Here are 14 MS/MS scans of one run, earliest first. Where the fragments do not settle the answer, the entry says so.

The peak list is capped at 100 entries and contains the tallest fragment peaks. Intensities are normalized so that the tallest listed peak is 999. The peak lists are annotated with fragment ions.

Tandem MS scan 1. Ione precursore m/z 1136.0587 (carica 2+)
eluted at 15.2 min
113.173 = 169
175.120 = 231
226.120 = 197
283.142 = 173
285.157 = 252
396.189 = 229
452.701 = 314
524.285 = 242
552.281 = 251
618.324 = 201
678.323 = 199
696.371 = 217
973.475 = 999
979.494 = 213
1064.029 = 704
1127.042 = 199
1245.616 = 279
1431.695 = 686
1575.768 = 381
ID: no reliable match

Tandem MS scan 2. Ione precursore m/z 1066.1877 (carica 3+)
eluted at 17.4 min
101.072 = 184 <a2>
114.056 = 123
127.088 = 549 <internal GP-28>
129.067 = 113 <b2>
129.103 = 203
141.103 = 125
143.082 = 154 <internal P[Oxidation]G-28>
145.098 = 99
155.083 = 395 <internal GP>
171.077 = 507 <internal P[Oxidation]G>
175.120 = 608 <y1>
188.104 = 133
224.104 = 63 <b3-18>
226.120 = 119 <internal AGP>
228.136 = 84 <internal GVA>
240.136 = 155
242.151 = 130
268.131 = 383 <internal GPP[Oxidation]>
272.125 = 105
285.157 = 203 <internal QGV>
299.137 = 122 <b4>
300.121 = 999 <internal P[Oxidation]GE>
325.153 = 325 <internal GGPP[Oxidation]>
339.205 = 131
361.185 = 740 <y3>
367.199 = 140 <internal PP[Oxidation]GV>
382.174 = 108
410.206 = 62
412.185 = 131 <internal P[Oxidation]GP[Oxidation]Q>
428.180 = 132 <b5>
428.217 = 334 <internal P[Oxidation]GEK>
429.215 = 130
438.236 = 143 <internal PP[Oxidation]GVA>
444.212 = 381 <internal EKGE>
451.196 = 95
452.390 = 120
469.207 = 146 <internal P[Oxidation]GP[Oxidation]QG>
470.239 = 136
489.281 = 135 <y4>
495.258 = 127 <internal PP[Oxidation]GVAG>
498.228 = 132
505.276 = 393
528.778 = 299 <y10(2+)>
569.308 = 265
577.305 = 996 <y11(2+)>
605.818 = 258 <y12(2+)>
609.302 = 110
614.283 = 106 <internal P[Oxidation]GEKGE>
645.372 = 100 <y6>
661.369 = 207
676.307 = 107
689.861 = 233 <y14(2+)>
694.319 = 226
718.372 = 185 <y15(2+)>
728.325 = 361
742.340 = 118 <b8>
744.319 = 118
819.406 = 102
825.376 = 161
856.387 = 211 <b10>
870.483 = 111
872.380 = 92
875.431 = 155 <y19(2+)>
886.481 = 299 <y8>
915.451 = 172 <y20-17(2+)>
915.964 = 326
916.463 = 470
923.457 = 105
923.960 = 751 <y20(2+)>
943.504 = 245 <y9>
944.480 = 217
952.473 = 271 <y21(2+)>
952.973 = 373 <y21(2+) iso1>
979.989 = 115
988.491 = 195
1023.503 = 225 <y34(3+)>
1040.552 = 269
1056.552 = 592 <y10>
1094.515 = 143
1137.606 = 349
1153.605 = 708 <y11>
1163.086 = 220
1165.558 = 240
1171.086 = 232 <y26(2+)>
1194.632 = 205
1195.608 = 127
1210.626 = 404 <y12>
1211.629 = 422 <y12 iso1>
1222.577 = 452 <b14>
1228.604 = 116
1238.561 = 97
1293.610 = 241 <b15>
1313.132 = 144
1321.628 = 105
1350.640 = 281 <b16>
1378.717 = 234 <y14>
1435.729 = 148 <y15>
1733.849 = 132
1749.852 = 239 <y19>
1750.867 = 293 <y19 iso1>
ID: GAP[Oxidation]GEKGEGGPP[Oxidation]GVAGPP[Oxidation]GGSGPAGPP[Oxidation]GP[Oxidation]QGVKGER (65%); anything else (35%)

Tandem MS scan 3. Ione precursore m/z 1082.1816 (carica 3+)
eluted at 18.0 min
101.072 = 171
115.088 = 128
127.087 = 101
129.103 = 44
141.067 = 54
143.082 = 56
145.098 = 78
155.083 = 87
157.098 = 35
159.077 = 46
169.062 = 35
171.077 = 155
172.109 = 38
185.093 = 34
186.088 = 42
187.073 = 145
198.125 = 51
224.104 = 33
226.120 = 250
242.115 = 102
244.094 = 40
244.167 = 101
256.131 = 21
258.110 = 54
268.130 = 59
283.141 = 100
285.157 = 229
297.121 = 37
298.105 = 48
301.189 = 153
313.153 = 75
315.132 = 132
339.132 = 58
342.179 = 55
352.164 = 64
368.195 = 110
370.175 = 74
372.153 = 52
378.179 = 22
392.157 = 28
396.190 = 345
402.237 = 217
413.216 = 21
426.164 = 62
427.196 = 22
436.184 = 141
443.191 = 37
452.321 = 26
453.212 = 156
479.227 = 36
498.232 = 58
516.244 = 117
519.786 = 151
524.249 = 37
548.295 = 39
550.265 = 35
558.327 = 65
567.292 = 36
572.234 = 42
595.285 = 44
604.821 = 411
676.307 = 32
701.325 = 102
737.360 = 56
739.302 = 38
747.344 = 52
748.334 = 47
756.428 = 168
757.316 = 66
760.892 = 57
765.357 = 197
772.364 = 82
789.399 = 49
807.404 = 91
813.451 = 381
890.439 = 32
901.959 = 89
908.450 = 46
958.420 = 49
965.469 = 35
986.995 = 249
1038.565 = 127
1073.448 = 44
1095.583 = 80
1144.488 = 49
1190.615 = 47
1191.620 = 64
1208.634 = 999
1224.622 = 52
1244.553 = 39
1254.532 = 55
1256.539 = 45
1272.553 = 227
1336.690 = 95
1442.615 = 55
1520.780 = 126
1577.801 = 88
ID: unassigned

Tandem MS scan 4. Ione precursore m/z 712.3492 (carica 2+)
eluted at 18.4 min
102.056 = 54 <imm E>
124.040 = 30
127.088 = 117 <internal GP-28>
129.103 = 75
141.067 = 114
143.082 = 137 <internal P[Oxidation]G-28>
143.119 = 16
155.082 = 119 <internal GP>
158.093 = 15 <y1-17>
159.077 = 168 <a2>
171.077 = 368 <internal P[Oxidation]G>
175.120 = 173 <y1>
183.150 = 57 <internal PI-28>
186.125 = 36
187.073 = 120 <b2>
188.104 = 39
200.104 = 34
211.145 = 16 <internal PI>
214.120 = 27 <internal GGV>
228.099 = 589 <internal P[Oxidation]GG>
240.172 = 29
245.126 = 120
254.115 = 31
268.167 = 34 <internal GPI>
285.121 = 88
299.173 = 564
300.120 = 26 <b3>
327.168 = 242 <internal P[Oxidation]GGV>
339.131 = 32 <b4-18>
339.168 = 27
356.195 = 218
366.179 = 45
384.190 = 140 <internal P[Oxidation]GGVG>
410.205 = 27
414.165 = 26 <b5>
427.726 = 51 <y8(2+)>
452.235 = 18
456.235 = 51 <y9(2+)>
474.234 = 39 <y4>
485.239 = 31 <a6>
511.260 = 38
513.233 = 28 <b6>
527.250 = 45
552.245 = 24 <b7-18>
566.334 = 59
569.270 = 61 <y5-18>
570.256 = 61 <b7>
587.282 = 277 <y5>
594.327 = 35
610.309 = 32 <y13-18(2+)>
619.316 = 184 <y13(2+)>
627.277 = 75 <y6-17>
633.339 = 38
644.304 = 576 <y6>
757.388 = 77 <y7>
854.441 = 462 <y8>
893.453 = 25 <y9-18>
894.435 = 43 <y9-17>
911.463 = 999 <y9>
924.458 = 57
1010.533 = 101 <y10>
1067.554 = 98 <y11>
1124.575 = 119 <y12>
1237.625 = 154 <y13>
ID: GEP[Oxidation]GGVGPIGP[Oxidation]P[Oxidation]GER (75%); anything else (25%)

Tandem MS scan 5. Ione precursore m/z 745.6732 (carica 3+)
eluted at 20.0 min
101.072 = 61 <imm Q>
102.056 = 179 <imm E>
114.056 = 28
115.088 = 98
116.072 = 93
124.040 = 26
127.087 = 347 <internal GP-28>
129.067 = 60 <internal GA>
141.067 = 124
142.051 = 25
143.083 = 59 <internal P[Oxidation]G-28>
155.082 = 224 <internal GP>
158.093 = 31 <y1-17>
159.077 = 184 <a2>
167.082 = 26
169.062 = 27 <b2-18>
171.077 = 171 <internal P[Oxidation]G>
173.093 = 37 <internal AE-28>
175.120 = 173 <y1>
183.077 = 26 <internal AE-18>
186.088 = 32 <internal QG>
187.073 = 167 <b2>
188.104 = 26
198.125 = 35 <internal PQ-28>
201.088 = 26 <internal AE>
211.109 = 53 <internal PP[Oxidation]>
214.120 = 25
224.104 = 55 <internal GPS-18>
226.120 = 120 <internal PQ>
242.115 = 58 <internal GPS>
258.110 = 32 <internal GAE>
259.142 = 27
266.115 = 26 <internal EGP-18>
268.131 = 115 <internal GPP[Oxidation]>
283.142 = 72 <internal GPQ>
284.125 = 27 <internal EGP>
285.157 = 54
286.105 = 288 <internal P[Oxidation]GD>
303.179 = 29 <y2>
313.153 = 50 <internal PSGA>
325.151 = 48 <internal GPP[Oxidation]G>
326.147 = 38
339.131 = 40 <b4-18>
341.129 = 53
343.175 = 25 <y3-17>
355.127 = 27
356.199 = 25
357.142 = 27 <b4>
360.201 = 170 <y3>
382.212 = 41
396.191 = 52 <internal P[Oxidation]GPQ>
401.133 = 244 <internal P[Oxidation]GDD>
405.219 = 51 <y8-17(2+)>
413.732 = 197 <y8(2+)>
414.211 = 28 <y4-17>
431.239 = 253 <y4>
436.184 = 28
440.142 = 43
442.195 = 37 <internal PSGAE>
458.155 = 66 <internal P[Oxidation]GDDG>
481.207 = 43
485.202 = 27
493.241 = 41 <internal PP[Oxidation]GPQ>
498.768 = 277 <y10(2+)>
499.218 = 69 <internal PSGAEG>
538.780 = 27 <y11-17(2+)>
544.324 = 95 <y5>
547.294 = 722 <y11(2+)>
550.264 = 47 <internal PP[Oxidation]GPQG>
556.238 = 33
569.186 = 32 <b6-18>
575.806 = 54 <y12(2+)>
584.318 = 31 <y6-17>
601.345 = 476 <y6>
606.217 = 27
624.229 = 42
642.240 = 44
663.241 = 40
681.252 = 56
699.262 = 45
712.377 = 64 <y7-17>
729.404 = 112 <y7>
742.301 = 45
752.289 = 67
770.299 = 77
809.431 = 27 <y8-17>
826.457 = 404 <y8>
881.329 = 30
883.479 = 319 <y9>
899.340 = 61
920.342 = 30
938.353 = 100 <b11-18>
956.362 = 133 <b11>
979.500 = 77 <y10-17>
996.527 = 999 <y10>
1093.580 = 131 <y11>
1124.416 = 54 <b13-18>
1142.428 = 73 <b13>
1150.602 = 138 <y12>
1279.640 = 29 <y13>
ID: GEP[Oxidation]GDDGPSGAEGPP[Oxidation]GPQGLAGQR (75%); anything else (25%)

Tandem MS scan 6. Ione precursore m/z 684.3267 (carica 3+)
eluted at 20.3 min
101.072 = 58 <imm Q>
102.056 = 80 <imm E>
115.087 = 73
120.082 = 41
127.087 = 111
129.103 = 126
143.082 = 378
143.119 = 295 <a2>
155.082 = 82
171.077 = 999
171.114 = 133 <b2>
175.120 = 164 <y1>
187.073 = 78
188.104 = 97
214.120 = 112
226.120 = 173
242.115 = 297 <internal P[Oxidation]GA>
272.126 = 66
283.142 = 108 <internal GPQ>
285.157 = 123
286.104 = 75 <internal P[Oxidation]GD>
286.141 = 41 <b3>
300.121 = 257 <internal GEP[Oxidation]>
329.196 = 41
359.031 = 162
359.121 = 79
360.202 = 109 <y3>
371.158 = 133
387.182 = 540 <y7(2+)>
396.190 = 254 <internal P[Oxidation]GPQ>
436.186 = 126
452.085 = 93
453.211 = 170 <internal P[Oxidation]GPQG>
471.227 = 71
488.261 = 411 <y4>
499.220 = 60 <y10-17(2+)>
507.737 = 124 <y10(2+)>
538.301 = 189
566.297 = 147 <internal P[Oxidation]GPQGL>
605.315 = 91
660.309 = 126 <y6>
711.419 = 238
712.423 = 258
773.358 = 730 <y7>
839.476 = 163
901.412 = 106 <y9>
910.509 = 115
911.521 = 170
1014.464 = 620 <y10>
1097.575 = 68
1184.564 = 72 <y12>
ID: GLDGEP[Oxidation]GPQGLP[Oxidation]GAP[Oxidation]GDQGQR (65%); anything else (35%)

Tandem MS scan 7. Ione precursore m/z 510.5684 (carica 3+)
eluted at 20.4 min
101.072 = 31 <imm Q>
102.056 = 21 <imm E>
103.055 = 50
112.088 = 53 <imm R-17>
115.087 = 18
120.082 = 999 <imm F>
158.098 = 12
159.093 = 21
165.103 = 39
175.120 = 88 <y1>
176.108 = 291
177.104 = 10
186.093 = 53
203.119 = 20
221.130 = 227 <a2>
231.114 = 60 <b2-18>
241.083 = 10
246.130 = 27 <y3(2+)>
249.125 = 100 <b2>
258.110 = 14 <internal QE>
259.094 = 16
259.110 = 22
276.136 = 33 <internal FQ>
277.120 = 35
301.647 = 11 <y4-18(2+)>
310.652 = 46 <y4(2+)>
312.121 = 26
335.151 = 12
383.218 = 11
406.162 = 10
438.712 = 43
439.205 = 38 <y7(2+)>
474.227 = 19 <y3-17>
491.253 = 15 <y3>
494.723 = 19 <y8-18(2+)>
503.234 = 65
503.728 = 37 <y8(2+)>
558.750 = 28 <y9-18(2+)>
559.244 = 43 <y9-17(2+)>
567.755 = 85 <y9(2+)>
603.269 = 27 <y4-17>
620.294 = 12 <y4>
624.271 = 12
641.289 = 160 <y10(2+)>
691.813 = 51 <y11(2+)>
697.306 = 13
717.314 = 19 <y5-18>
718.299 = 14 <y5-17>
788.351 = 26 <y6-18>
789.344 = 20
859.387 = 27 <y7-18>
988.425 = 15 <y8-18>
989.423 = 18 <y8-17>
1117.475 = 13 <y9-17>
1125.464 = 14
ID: FTFQEAAN[Deamidated]EC[Carbamidomethyl]RR (70%); FTFQ[Deamidated]EAANEC[Carbamidomethyl]RR (30%)

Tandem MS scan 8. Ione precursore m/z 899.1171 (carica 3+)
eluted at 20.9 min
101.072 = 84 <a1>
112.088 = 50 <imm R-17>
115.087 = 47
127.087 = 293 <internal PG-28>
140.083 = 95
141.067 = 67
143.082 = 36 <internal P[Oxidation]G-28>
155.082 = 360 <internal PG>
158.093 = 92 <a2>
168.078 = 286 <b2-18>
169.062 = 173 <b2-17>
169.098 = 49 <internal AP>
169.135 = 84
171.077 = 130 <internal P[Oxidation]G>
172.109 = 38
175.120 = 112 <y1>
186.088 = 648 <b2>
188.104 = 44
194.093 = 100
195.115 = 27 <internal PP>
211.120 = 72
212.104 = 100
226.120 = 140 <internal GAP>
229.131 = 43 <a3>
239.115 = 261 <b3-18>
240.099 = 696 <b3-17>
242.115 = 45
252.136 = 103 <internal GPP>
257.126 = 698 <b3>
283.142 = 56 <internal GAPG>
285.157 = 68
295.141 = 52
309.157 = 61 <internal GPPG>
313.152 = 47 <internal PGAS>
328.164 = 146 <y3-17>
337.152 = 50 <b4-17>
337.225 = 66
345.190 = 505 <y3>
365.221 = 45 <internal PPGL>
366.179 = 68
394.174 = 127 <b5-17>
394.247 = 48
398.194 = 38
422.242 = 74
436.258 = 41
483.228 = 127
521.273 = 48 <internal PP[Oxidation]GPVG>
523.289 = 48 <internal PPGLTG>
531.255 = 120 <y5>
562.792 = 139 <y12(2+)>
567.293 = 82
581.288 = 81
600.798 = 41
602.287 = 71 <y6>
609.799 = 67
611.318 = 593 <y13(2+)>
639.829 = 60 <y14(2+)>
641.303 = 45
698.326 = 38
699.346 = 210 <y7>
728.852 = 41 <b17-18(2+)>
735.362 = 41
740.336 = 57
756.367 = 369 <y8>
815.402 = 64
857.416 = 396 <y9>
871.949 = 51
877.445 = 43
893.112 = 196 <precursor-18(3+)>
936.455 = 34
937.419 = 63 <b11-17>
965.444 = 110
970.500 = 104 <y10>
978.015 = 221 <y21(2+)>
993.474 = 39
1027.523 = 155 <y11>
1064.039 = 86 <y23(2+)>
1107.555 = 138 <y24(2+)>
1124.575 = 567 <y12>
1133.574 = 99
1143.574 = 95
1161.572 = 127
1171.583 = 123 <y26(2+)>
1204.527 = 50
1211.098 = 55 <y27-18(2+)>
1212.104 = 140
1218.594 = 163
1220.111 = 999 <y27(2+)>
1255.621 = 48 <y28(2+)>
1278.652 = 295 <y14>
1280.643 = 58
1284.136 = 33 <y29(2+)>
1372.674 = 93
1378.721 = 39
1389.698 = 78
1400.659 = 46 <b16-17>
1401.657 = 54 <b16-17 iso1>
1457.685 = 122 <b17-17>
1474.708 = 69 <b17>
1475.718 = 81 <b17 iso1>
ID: QGAPGASGDRGPP[Oxidation]GPVGPPGLTGPAGEP[Oxidation]GR (70%); anything else (30%)

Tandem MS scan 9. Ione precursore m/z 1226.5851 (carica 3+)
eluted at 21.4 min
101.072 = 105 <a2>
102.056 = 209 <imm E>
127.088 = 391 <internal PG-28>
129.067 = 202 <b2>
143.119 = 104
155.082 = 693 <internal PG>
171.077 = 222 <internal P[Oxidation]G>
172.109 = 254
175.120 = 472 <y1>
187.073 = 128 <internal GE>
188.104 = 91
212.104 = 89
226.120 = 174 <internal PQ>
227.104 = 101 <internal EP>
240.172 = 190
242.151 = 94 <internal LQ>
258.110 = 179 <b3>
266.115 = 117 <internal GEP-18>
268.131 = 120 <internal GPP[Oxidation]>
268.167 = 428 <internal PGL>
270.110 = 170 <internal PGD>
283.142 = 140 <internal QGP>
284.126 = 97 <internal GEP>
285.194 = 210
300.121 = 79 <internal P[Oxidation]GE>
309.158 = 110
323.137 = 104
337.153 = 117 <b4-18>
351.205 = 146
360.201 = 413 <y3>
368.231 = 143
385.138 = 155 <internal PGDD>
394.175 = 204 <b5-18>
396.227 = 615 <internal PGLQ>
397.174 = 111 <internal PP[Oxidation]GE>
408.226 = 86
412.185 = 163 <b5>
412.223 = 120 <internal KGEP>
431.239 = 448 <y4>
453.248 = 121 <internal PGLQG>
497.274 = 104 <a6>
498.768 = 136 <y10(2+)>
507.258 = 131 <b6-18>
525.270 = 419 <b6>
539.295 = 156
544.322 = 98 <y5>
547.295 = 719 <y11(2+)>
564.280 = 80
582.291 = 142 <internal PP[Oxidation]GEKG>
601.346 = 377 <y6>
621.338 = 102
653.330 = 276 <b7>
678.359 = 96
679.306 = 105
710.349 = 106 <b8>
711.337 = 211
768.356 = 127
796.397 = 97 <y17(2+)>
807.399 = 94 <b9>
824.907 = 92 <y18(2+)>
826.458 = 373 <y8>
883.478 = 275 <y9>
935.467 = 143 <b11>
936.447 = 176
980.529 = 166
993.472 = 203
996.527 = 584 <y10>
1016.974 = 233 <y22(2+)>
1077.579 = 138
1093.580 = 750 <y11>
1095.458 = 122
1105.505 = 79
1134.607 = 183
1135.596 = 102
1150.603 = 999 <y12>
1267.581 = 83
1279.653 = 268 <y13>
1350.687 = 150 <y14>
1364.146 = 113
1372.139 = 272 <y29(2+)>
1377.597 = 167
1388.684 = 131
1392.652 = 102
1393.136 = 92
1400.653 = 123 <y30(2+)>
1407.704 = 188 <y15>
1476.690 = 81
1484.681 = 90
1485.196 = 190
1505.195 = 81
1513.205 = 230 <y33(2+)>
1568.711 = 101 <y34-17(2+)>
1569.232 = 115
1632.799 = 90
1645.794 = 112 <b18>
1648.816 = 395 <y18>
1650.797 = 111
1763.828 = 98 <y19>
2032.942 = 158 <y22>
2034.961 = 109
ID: AGEPGLQGPAGPP[Oxidation]GEKGEPGDDGPSGAEGPP[Oxidation]GPQGLAGQR (70%); anything else (30%)

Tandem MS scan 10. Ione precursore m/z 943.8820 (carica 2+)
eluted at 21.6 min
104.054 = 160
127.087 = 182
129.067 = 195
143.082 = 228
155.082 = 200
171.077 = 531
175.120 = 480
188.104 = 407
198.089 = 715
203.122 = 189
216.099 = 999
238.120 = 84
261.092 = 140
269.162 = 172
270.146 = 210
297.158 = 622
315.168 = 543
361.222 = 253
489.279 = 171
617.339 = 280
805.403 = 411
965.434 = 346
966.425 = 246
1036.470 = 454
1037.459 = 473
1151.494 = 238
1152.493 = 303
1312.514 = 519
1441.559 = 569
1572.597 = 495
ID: unidentified

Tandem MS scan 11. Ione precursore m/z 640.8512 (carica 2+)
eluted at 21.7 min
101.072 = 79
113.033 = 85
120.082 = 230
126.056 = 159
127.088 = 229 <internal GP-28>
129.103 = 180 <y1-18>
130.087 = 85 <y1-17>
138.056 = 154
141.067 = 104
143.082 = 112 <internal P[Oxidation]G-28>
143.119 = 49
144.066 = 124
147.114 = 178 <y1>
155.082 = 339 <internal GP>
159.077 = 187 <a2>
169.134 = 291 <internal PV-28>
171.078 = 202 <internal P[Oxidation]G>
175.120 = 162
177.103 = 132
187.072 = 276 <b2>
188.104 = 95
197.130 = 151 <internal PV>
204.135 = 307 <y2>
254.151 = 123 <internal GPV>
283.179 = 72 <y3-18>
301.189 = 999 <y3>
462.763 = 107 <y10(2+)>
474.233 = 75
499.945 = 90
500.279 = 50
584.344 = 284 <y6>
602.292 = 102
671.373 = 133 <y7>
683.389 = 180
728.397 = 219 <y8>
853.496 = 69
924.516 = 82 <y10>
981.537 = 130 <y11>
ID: GELGPVGSP[Oxidation]GLPGK (70%); anything else (30%)

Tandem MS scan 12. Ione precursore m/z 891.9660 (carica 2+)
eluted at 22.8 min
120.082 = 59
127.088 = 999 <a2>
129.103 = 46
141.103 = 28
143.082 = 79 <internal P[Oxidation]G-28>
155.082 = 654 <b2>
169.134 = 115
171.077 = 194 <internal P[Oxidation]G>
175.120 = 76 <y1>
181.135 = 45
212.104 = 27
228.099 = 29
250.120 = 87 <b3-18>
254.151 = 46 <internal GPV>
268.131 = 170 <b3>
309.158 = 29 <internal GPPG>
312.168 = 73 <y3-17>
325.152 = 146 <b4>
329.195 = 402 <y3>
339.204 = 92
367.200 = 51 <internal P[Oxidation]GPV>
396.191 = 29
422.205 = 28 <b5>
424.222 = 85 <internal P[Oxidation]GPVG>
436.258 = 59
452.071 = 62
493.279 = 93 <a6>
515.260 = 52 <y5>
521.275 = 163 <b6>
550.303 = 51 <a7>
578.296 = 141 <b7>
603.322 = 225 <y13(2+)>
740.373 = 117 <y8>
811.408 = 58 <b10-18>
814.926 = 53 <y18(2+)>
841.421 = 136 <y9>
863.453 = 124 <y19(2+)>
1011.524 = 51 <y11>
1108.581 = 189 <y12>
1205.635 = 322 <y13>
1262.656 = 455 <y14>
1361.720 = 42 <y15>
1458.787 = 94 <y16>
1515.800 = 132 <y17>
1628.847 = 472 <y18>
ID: GPP[Oxidation]GPVGPPGLTGPAGEPGR (90%)
Elemental formula: C78H123N23O25; Calculated mass: 1781.9060 Da; Error: +6.4 ppm; Cleavages seen: 14 of 19

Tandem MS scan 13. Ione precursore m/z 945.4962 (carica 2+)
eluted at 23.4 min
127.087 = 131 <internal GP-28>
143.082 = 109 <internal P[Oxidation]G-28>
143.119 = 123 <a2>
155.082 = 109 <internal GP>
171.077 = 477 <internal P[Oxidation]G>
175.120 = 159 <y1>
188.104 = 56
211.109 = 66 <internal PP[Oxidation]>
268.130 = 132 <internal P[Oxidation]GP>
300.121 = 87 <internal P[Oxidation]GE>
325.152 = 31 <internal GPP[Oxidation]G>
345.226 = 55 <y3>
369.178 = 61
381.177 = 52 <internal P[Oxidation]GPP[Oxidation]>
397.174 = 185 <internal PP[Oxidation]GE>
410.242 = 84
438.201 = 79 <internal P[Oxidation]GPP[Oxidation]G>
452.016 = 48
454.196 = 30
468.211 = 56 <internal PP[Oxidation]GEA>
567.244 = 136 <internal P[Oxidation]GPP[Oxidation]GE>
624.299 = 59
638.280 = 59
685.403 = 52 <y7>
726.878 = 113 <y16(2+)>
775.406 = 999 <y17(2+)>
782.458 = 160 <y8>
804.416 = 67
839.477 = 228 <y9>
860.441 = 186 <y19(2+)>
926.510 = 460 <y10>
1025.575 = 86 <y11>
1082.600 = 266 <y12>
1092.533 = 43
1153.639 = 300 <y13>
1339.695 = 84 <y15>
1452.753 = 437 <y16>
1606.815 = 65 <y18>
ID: GLP[Oxidation]GPP[Oxidation]GEAGVSGPP[Oxidation]GGIGLR (75%); anything else (25%)

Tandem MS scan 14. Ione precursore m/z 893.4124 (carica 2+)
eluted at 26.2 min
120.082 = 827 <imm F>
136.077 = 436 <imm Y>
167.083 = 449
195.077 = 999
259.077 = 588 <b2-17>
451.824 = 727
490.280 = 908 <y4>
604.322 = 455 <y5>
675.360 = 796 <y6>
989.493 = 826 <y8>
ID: QM[Oxidation]EQTYWQANPFRA (90%)
Elemental formula: C79H112N22O24S; Calculated mass: 1784.7941 Da; Error: +9.1 ppm; Cleavages seen: 4 of 13

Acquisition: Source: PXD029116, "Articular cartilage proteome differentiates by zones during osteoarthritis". Source organism: Homo sapiens. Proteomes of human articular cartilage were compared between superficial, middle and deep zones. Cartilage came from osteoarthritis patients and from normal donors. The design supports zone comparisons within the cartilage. The proteins underwent trypsin digestion. The spectra were recorded on Q Exactive.